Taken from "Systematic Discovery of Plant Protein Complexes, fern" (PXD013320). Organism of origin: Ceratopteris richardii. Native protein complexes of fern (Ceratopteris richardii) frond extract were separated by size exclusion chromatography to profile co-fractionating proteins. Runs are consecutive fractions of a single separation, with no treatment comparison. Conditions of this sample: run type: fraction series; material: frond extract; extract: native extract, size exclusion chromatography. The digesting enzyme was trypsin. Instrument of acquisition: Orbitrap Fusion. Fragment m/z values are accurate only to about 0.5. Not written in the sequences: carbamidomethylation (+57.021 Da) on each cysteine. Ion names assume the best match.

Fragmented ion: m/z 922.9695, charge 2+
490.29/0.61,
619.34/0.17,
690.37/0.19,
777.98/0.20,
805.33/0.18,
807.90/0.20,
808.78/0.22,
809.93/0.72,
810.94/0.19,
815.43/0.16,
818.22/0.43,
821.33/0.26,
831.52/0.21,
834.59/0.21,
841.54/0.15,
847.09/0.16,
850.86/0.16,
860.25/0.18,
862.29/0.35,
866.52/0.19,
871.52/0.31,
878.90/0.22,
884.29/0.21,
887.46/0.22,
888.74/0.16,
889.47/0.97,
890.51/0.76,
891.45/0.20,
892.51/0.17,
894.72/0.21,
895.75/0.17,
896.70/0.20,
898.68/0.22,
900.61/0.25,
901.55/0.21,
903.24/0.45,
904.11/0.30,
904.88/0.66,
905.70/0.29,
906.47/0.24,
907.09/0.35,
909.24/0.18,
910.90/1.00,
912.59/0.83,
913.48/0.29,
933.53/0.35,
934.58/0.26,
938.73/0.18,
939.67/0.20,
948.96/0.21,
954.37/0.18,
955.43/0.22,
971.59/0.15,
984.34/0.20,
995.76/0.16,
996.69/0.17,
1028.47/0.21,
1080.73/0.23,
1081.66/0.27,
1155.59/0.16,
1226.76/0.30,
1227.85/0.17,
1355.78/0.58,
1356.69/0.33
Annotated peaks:
y4	490.29
y5	619.34
y6	690.37
y7	818.22
y16^2	866.52
b11	1155.59
b12	1226.76
b13	1355.78
b12 iso1	1227.85
b13 iso1	1356.69
Potential peptides:
#1 LVEAVTEAITQAEPDMK 0.90
Modifications: none
Theoretical neutral mass: 1843.9237 Da
Error: +0.4 ppm
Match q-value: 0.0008
Species: Ceratopteris richardii
Order taken from the database: V2-T10, P14-K17